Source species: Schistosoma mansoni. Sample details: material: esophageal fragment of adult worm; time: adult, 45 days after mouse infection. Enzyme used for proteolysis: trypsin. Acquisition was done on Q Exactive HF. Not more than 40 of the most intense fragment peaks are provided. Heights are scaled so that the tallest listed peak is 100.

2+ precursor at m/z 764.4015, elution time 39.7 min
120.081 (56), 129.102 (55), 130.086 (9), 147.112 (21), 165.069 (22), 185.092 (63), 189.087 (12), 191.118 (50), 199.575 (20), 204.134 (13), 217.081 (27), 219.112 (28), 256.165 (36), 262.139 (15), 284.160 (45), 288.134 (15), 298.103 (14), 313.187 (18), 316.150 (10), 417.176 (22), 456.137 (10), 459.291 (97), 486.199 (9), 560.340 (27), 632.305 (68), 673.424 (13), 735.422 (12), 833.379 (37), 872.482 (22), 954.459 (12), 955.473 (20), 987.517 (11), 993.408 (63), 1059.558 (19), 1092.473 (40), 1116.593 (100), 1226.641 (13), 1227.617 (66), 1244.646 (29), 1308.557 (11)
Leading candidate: (+42.01)-AAVQGGDDVLTPSKK - 0.99
Chemical formula: C65H110N18O24
Mass error: -3.7 ppm
Share of listed intensity explained: 50%
Bonds covered: 8 of 14
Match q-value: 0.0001
Protein: Uncharacterized protein (A0A5K4F5D2)
Location: 2-16
Precursor neutral mass: 1526.788 Da
Order not fixed by the main ion series: A1-A2, G6-V9, P12-K14
Fragment ions: 147.112 [y1] | 459.291 [y4] | 560.340 [y5] | 673.424 [y6] | 1059.558 [y10] | 1116.593 [y11] | 1244.646 [y12] | 185.092 [b2] | 284.160 [b3] | 129.102 [y1-H2O] | 130.086 [y1-NH3] | 1226.641 [y12-H2O] | 1227.617 [y12-NH3] | 256.165 [a3] | 313.187 [int PSK]
Further peaks fit a co-eluting peptide: AFSEVC(+57.02)SNPAAMDK, 2+, precursor 763.83. Ions: 219.112 [b2] | 262.139 [y2] | 632.305 [y6] | 833.379 [y8] | 993.408 [y9] | 1308.557 [y12]